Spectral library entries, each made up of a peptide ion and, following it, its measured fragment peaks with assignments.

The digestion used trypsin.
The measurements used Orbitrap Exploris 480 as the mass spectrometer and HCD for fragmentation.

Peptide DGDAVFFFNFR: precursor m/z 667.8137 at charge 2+
877.442 = 100.0 y6
288.085 = 53.0 b3
359.121 = 34.2 b4
730.372 = 30.7 y5
976.502 = 28.2 y7
120.081 = 19.7 imm. F
583.301 = 18.2 y4
129.103 = 16.2
175.121 = 12.0 y1
436.237 = 10.4 y3
173.058 = 10.1 b2
785.427 = 9.9
874.488 = 9.4
680.822 = 9.0
766.950 = 8.2
224.860 = 8.0
169.262 = 7.7
Estimated confidence: very high

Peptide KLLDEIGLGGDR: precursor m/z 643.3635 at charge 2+
1044.533 = 100.0 y10
129.102 = 79.6
394.177 = 71.1
412.187 = 56.8
931.450 = 56.2 y9
1157.617 = 48.6 y11
473.227 = 42.6
574.294 = 41.6 y6
311.140 = 39.1
175.119 = 36.7 y1
626.320 = 36.4
816.423 = 35.7 y8
201.124 = 34.7
493.245 = 26.9
417.247 = 26.8
203.103 = 25.0
283.144 = 24.9
687.380 = 22.8 y7
634.853 = 21.9 parent-NH3²⁺
472.224 = 19.9
465.251 = 19.9
133.061 = 19.1
232.129 = 16.2
431.214 = 15.9
625.320 = 15.8
173.129 = 15.5
242.186 = 15.0 b2
333.178 = 13.8
401.205 = 11.9
418.205 = 11.7
470.301 = 11.4 b4
136.075 = 11.3
197.165 = 11.2
868.512 = 10.4
379.136 = 10.0
187.072 = 10.0
355.272 = 9.7 b3
634.359 = 9.3 parent-H2O²⁺
712.429 = 8.9 b6
767.463 = 8.6
483.260 = 8.6
227.103 = 8.5
340.187 = 7.8
316.188 = 7.6
478.204 = 7.0
215.140 = 6.9
615.346 = 6.9
101.107 = 6.9 a1
358.163 = 6.8 internal-LDE
590.598 = 6.8
337.261 = 6.7 b3-H2O
469.229 = 6.6
159.076 = 6.3
863.879 = 6.3
969.572 = 6.0
583.317 = 5.9
599.338 = 5.9 b5
183.113 = 5.7
330.182 = 5.5
400.221 = 5.5
102.055 = 5.3 imm. E
315.167 = 5.2
368.161 = 5.1
132.102 = 5.1
Estimated confidence: very high

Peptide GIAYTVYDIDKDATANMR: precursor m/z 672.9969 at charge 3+
143.119 = 100.0 a2
917.968 = 53.2
171.114 = 48.4 b2
806.889 = 39.9 y14²⁺
706.829 = 36.6 y12²⁺
923.941 = 33.1 y16²⁺
721.899 = 32.9
136.076 = 28.5 imm. Y
1021.479 = 27.0 y9
242.152 = 25.2 b3
803.435 = 23.1
888.427 = 22.7 y15²⁺
756.367 = 22.6 y13²⁺
778.355 = 19.3 y7
953.486 = 19.1
207.114 = 18.4 internal-AY-CO
663.329 = 18.3 y6
1412.663 = 17.8 y12
1249.589 = 16.0 y11
906.451 = 15.9 y8
175.120 = 12.8 y1
157.135 = 12.5 internal-IA-CO
129.103 = 12.4
636.849 = 12.3
919.445 = 12.2
201.125 = 11.8 internal-TV
944.487 = 11.3
1134.562 = 11.3 y10
659.348 = 10.7
592.289 = 10.5 y5
318.147 = 10.0 internal-AYT-H2O
625.297 = 10.0 y11²⁺
336.159 = 9.7 internal-AYT
812.483 = 9.7
173.130 = 8.7 internal-TV-CO
813.474 = 8.7
185.130 = 8.3 internal-IA
235.110 = 7.7 internal-AY
491.242 = 7.4 y4
417.214 = 7.1
197.130 = 6.6
567.786 = 6.6 y10²⁺
1107.547 = 6.3
860.946 = 6.2
602.806 = 6.1
346.178 = 5.7
588.311 = 5.6
1205.604 = 5.5
215.140 = 5.2
1204.608 = 5.0
879.921 = 4.8
693.396 = 4.8
187.146 = 4.8
433.175 = 4.8
879.432 = 4.7
265.119 = 4.7 internal-YT
914.936 = 4.7 y16-H2O²⁺
798.386 = 4.5 y14-H2O²⁺+i
233.130 = 4.5
628.352 = 4.5
120.082 = 4.3
797.886 = 4.2 y14-H2O²⁺
378.168 = 4.2 internal-VYD
232.142 = 3.8
Estimated confidence: very high

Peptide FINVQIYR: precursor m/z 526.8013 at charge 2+
792.440 = 100.0 y6
233.166 = 56.3 a2
120.081 = 49.8 imm. F
579.328 = 25.1 y4
678.397 = 19.8 y5
261.161 = 11.6 b2
375.204 = 9.4 b3
905.527 = 9.2 y7
775.414 = 7.9 y6-NH3
451.269 = 7.3 y3
803.410 = 5.8
175.120 = 5.8 y1
186.125 = 5.5 internal-NV-CO
338.184 = 4.4 y2
342.178 = 3.6 internal-NVQ
916.496 = 3.6
228.135 = 3.2 internal-IN
562.302 = 3.1 y4-NH3
688.380 = 2.6
321.157 = 2.2 y2-NH3
214.120 = 2.1 internal-NV
455.263 = 1.9 internal-INVQ
561.318 = 1.7 y4-H2O
888.500 = 1.6 y7-NH3
434.243 = 1.5 y3-NH3
136.077 = 1.3 imm. Y
101.072 = 1.1 imm. Q
474.274 = 1.1 b4
Estimated confidence: very high